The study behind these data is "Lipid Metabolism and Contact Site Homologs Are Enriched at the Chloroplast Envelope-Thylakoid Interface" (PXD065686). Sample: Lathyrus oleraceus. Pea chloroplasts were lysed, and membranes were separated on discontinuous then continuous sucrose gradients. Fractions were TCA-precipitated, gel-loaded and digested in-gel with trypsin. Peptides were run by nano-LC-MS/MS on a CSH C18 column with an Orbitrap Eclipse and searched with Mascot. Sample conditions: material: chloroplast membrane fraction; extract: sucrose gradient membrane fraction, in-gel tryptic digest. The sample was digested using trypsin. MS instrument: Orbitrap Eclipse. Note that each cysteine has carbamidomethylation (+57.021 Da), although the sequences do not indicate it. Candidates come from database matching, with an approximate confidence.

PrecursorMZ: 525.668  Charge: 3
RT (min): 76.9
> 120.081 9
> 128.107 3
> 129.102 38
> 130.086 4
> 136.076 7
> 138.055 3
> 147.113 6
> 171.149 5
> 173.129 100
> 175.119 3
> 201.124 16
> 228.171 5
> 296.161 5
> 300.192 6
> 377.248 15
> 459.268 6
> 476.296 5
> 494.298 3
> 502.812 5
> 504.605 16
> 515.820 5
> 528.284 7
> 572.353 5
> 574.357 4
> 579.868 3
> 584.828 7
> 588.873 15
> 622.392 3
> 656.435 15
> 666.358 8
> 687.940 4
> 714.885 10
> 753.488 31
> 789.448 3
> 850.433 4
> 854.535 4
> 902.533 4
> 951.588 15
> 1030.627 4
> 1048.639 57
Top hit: SIVVKPPTPPVSLLK
Probability: 99%
Mods: none; Elemental formula: C75H131N17O19; Bond coverage: 9 of 14; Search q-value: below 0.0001; Protein: Large ribosomal subunit protein uL29c (KIW84_071468, A0A9D4ZW27); Residues: 138-152; Taxon: Pisum sativum; Precursor neutral mass: 1573.982 Da; Order not shown by the fragments: S1-I2, P10-L14
Labelled peaks:
y1-H2O 129.102
y1-NH3 130.086
y1 147.113
a2 173.129
b2 201.124
int. VK 228.171
int. PPT 296.161
b3 300.192
y7^2 377.248
y9^2 476.296
int. PPVSL 494.298
y10-H2O^2 515.820
y11-H2O^2 579.868
y11^2 588.873
y6 656.435
y13^2 687.940
y7 753.488
y8 854.535
b9-NH3 902.533
y9 951.588
y10-H2O 1030.627
y10 1048.639